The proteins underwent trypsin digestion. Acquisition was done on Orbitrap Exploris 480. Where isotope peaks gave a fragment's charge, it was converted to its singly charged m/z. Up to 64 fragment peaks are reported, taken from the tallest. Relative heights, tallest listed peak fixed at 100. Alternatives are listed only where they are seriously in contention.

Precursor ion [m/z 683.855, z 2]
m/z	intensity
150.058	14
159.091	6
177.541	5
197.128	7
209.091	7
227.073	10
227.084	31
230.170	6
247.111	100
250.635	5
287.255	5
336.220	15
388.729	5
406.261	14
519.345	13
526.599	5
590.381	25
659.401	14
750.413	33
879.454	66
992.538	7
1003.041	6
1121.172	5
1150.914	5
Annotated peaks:
| m/z | ion |
|---|---|
| 150.058 | y1 +M |
| 247.111 | y2 +P |
| 406.261 | b1 +[TMTpro]-T |
| 519.345 | b2 +I |
| 590.381 | b3 +A |
| 750.413 | b4 +C[Carbamidomethyl] |
| 879.454 | b5 +E |
| 992.538 | b6 +I |
Peptide candidates:
1. [TMTpro]-TIAC[Carbamidomethyl]EIQPM, probability 0.99
PTMs: a TMTpro tag on the N-terminus and carbamidomethylation on C4; Bond coverage: 8 of 8; Specificity: one end was not made by the enzyme; Order not fixed by the main ion series: none